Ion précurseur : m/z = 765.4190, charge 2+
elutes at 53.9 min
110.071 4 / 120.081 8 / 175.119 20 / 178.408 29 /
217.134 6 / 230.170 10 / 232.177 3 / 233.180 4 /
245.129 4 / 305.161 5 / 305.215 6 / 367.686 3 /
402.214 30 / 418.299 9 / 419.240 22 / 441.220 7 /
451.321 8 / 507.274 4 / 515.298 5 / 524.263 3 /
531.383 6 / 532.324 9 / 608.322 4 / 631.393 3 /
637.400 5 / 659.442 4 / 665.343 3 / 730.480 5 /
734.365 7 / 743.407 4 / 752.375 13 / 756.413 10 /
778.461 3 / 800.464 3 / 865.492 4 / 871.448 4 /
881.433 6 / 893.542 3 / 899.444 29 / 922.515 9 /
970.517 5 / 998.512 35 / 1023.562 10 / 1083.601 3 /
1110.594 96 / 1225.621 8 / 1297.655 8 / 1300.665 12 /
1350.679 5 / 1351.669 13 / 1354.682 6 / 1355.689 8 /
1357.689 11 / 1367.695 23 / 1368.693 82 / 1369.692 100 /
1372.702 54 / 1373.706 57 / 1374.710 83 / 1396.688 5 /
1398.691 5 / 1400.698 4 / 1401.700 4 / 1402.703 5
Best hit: [TMTpro]-DSTGSFVLPFR (confidence 99%)
Molecular formula: C64[13C]7H109N15[15N]2O20
Precursor error: +1.6 ppm
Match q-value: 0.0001
Protein match: Guanine nucleotide exchange factor C9orf72 (C9orf72, Q96LT7)
Precursor neutral mass: 1528.823 Da
Stretches of unproven order: P9-F10
Explained peaks:
110.071 4 ? / 120.081 8 imm. F / 175.119 20 y1 / 178.408 29 ? /
217.134 6 ? / 230.170 10 ? / 232.177 3 ? / 233.180 4 ? /
245.129 4 ? / 305.161 5 y2-NH3 / 305.215 6 tag ion / 367.686 3 ? /
402.214 30 y3-NH3 / 418.299 9 ? / 419.240 22 y3 / 441.220 7 ? /
451.321 8 ? / 507.274 4 b2 / 515.298 5 y4-NH3 / 524.263 3 ? /
531.383 6 ? / 532.324 9 y4 / 608.322 4 b3 / 631.393 3 y5 /
637.400 5 ? / 659.442 4 ? / 665.343 3 b4 / 730.480 5 ? /
734.365 7 b5-H2O / 743.407 4 ? / 752.375 13 b5 / 756.413 10 parent-H2O++ /
778.461 3 y6 / 800.464 3 ? / 865.492 4 y7 / 871.448 4 a6 /
881.433 6 b6-H2O / 893.542 3 ? / 899.444 29 b6 / 922.515 9 y8 /
970.517 5 a7 / 998.512 35 b7 / 1023.562 10 y9 / 1083.601 3 ? /
1110.594 96 y10 / 1225.621 8 ? / 1297.655 8 ? / 1300.665 12 ? /
1350.679 5 ? / 1351.669 13 ? / 1354.682 6 ? / 1355.689 8 ? /
1357.689 11 ? / 1367.695 23 ? / 1368.693 82 ? / 1369.692 100 ? /
1372.702 54 ? / 1373.706 57 ? / 1374.710 83 ? / 1396.688 5 ? /
1398.691 5 ? / 1400.698 4 ? / 1401.700 4 ? / 1402.703 5 ?

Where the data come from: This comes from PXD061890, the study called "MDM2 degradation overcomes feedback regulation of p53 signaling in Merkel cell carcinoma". The sample was prepared from Homo sapiens. Proteins were cut into peptides with trypsin. Instrument: Orbitrap Fusion Lumos, HCD.